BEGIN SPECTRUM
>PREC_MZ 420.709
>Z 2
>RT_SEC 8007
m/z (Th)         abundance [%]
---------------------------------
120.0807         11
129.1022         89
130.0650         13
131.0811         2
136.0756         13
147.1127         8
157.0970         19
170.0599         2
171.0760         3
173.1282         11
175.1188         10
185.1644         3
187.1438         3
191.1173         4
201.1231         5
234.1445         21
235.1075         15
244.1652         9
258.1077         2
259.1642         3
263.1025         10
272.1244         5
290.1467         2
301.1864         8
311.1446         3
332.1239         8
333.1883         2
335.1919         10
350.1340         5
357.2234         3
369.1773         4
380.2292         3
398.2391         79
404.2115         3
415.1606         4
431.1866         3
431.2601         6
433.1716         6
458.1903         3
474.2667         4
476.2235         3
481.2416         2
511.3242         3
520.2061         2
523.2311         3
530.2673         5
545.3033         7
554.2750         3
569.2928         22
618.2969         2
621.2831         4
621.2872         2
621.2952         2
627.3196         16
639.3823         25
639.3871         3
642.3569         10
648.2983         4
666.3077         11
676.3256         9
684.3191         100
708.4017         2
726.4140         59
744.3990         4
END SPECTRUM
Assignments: y1 = 147.1127, y2 = 234.1445, y3 = 335.1919, y5 = 569.2928, y6 = 684.3191, b2 = 157.0970, b3 = 272.1244, y4-H2O = 404.2115, y6-H2O = 666.3077, a2 = 129.1022, int. FS = 235.1075, int. DF = 263.1025, int. DFS-H2O = 332.1239, int. DFS = 350.1340, immonium F = 120.0807
Proposed peptide: GVDFSTSK (0.95)
Modified residues: none | Molecular formula: C36H57N9O14 | Monoisotopic mass: 839.4025 Da | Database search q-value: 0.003 | Residues the ladder does not order: G1-V2, F4-S5

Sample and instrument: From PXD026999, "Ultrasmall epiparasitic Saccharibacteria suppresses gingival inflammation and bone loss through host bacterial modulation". Sample species: Schaalia odontolytica. Experimental condition: material: cell wall; medium: brain heart infusion (BHI) broth; time: 24 h growth; extract: mutanolysin-released cell wall proteins. The digestion used trypsin. The measurements were made on Orbitrap Fusion.